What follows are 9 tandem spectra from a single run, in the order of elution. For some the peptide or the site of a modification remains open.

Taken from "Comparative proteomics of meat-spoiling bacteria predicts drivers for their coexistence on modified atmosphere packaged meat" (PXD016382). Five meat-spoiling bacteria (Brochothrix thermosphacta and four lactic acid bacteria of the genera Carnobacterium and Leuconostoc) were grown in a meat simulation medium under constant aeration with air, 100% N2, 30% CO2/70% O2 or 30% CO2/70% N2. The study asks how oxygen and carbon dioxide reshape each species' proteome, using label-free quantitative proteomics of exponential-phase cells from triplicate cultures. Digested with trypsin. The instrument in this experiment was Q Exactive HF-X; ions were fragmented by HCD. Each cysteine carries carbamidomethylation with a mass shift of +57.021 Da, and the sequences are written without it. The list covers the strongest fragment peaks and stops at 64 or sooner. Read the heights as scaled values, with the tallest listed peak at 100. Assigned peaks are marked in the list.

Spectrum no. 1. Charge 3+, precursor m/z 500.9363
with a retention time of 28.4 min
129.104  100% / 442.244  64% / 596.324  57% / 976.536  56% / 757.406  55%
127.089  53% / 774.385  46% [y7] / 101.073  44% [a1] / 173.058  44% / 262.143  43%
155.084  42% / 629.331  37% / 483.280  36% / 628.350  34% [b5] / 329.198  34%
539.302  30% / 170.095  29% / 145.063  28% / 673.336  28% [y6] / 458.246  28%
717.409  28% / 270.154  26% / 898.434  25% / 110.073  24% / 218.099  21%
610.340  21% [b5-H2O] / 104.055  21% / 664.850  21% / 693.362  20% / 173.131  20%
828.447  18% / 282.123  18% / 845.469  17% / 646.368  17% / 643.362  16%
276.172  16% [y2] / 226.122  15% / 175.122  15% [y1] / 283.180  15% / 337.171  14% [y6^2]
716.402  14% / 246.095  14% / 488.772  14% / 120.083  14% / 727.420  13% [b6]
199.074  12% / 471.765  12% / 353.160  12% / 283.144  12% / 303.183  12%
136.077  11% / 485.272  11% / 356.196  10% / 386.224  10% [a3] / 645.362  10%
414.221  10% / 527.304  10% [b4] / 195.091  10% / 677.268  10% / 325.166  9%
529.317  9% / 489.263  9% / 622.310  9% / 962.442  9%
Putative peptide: QREITVTGT(-18.01)QETR
Match confidence: very weak, 25%
Close rivals: QREITVTGTQE(-18.01)TR - very weak, 10%
These differ only in where the modification sits.

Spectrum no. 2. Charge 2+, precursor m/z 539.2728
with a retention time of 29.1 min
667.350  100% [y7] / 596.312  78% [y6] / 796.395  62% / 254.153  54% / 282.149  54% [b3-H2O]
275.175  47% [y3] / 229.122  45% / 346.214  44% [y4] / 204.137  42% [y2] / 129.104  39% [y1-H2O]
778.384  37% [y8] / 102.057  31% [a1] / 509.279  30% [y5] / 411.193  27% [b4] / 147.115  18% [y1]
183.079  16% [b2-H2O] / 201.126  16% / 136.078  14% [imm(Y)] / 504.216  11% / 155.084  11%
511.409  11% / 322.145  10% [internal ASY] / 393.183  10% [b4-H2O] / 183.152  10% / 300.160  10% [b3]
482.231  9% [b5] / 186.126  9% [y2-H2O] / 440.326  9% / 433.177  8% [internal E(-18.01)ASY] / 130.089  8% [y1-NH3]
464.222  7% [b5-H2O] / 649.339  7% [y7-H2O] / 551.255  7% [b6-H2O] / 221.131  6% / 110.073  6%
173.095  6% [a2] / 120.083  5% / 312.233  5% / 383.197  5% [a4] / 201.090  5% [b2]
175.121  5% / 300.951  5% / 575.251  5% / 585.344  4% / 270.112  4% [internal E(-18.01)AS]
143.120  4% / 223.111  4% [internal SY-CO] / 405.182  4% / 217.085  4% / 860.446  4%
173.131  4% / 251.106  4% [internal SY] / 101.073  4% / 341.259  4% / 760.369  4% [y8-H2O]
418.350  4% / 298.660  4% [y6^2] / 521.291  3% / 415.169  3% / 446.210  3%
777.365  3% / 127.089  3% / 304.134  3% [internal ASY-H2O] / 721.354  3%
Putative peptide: EAVE(-18.01)ASYAAGK
Match confidence: strong, 90%

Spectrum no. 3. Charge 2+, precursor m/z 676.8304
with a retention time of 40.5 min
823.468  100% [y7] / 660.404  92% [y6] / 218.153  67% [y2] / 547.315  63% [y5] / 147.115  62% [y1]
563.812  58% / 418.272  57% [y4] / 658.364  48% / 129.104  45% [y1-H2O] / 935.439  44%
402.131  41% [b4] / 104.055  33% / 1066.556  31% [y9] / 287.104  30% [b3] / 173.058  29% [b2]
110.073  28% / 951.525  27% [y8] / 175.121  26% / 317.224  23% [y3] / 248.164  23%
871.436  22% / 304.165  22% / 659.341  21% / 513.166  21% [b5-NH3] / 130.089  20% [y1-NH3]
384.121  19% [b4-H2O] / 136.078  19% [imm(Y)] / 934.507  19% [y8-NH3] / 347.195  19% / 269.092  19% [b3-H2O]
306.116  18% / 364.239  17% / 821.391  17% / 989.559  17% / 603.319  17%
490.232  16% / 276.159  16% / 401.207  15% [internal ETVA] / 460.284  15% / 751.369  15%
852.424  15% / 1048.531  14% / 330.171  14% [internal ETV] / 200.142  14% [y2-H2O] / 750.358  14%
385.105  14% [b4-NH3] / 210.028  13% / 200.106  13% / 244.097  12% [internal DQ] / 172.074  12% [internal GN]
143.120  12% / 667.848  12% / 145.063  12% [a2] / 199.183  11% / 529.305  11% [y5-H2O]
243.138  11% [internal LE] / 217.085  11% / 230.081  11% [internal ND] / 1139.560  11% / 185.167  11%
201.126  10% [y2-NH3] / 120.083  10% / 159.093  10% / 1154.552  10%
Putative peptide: N(+0.98)GNDQYLETVAK
Match confidence: strong, 90%
Close rivals: NGN(+0.98)DQYLETVAK - very weak, 5%
These differ only in where the modification sits.

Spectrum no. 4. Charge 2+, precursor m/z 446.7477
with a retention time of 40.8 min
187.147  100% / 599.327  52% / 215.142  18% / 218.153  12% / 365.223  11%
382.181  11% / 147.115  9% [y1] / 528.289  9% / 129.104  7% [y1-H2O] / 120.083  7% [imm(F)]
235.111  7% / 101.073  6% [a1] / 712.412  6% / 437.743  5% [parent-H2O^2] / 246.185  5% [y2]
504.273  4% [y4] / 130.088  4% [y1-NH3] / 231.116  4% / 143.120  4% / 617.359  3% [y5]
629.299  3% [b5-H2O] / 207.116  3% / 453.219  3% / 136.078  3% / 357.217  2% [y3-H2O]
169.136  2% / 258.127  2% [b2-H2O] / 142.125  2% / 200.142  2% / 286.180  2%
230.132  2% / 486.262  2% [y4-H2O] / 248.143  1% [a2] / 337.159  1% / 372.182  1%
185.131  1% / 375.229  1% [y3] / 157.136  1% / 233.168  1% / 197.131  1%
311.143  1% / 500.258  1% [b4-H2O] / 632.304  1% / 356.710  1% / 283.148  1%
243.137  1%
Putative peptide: QFIEEVK
Match confidence: strong, 95%

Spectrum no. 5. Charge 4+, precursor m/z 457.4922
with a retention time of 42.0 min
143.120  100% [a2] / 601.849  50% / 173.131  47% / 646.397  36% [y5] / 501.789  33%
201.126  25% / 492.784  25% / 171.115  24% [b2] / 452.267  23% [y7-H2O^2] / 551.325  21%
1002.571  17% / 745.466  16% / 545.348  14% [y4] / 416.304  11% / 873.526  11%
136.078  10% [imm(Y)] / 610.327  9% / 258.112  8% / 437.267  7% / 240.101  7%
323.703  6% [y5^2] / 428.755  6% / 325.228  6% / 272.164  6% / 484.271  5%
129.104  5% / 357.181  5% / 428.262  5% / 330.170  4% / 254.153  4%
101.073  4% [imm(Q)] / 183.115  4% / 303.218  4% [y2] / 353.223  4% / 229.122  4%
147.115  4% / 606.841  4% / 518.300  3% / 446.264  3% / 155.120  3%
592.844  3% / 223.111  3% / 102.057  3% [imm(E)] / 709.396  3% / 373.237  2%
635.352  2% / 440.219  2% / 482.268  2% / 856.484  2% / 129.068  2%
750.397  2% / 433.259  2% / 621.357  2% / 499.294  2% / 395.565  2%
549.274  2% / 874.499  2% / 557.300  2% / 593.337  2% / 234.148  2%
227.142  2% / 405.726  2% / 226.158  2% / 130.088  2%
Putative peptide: IGFTHADYFQTLEKR picked at isotope +1
Match confidence: very weak, 30%

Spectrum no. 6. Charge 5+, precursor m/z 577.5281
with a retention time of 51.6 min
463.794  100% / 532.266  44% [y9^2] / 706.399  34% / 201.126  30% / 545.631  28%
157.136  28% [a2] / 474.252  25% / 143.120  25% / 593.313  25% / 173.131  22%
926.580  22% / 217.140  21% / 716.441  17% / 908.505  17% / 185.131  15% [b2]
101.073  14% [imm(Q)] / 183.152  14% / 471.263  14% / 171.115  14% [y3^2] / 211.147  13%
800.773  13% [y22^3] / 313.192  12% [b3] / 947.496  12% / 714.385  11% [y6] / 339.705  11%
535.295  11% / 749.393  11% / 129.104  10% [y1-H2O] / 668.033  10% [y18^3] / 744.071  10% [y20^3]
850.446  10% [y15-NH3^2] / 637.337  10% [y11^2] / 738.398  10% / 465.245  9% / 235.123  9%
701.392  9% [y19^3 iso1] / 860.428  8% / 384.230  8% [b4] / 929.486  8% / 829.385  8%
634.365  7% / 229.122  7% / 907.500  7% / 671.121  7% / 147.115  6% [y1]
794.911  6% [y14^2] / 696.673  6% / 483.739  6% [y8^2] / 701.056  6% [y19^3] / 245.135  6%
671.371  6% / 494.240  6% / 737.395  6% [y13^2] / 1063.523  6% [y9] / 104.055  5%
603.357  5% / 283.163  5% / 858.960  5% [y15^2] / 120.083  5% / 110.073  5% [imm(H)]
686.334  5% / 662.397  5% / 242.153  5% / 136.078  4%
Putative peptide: ALQAVGLEVTAIKDVTPIPHN(+0.98)GCRPPK picked at isotope +1
Match confidence: weak, 60%

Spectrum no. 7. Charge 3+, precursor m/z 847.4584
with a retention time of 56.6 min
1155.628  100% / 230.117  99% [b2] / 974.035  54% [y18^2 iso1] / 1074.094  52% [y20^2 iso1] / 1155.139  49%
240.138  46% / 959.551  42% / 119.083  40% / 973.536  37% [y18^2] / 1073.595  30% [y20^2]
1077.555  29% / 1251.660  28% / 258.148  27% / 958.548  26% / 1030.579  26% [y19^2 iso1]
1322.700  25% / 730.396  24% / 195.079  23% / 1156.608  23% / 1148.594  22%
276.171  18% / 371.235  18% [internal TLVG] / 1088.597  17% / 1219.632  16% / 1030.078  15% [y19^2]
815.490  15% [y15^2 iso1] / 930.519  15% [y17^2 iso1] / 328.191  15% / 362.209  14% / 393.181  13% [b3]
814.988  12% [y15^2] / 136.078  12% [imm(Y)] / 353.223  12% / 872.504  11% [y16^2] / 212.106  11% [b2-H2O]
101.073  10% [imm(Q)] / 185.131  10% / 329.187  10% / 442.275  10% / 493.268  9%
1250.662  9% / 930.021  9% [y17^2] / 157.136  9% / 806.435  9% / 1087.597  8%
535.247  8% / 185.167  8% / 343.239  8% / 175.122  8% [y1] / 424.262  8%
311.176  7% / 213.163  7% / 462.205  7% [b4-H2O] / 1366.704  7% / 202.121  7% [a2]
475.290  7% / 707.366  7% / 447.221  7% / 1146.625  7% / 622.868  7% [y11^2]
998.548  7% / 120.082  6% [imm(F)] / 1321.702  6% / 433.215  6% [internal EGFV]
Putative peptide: TQYSLSDDATLVGRPEGFVITIR picked at isotope +2
Match confidence: strong, 90%

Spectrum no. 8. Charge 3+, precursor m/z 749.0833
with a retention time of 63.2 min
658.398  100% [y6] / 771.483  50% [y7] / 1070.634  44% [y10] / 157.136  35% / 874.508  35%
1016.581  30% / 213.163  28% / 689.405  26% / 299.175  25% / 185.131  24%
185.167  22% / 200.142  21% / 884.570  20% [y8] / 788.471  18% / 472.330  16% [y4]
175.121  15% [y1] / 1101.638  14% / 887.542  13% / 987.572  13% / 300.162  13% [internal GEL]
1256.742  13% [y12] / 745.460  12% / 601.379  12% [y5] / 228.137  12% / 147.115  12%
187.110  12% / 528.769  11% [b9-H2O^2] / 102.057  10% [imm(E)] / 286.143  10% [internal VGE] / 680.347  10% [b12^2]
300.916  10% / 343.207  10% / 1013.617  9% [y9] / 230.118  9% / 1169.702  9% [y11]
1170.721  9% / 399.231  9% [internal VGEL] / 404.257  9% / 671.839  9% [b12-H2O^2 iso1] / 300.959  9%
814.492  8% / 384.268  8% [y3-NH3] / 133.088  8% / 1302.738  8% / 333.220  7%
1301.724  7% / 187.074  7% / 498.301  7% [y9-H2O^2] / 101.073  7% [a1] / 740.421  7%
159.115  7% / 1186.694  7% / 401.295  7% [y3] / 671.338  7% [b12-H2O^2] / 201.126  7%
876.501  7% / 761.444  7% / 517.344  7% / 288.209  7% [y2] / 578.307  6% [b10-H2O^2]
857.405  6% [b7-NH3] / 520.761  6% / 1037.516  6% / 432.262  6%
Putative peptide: QCDKITQISVGELLGEAILR picked at isotope +2
Match confidence: strong, 85%
Close rivals: Q(+0.98)CDKITQISVGELLGEAILR picked at isotope +1 - very weak, 10%; QCDKITQ(+0.98)ISVGELLGEAILR picked at isotope +1 - very weak, 5%
The extra dalton could be deamidation or an isotope peak.

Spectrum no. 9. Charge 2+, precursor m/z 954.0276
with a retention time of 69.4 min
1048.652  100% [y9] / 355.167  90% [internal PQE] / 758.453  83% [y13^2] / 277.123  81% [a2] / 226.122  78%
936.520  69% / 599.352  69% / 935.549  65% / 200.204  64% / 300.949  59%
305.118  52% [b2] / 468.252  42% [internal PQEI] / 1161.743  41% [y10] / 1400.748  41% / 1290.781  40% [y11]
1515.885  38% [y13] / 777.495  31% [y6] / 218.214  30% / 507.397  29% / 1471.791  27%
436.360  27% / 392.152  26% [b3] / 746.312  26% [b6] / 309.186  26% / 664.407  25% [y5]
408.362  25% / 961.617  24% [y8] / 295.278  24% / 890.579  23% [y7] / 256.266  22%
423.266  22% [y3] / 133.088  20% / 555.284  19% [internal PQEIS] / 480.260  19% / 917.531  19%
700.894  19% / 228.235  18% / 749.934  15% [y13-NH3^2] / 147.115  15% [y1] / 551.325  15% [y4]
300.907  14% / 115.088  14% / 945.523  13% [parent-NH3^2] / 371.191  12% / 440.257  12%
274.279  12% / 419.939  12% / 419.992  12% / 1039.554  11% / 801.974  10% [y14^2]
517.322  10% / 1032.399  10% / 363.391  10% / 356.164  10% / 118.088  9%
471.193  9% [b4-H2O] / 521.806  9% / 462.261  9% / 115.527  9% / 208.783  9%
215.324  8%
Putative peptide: (+26.02)-DYSPQEISAIILQYLK
Match confidence: strong, 85%